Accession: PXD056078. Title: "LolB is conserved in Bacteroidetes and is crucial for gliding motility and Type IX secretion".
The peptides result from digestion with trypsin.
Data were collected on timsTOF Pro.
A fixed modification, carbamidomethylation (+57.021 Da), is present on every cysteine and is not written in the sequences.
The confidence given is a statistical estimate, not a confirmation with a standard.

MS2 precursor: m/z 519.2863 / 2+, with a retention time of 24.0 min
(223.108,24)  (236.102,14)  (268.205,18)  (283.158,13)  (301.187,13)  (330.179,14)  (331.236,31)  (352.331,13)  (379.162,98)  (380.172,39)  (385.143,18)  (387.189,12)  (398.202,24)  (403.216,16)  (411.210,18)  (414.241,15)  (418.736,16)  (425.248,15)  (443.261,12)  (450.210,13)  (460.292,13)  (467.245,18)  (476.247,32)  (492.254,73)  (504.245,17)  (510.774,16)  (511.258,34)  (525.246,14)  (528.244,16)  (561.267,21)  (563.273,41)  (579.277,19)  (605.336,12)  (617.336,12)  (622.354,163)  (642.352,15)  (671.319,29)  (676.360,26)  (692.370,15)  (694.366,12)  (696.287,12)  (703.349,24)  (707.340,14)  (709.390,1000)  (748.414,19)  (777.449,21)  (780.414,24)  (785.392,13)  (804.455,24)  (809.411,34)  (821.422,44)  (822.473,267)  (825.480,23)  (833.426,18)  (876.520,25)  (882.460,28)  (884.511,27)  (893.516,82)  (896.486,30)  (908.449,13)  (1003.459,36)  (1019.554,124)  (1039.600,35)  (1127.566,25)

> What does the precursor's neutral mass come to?
Computed: 1036.558 Da. Method: (m/z − 1.00728) × 2.

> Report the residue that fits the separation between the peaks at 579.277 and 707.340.
Gap: 128.063 | Match: glutamine (Q) | Residue mass: 128.059

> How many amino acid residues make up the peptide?
10 residues long.

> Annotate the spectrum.
m/z 331.236: y3 +IAK
m/z 622.354: y5 +YQ
m/z 709.390: y6 +S
m/z 822.473: y7 +I
m/z 893.516: y8 +A
m/z 579.277: b6
m/z 707.340: b7 +Q
m/z 605.336: y5-NH3
m/z 692.370: y6-NH3
m/z 804.455: y7-H2O
m/z 398.202: b5-H2O
m/z 561.267: b6-H2O
m/z 510.774: prec-NH3^2+
m/z 379.162: internal SYQ

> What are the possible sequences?
GSAISYQIAK (prob. 99%)

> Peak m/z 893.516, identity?
The ion at m/z 893.516 is y8, corresponding to the last 8 residues (AISYQIAK), charge 1+.

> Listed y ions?
y3, y5, y6, y7 and y8.

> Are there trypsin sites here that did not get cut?
There are none.

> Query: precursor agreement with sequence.
We calculate m/z 519.2849, so the error is +2.6 ppm.